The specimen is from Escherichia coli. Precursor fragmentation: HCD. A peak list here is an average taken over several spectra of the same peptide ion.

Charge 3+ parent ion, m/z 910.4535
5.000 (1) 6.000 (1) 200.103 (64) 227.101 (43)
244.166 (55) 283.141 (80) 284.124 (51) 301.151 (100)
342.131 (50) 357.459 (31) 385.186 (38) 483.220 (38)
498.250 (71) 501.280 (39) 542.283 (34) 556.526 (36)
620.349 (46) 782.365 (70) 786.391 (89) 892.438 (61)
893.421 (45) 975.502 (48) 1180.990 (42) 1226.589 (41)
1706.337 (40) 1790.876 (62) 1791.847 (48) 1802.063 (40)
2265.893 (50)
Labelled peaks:
620.349  y5
1790.876  y15
200.103  b2 +AQ
301.151  b3 +T
283.141  b3-H2O
284.124  b3-NH3
342.131  int PED
Candidate: AQTLPEDALPQPMLNLMDMPGYRK
Est. probability: 60%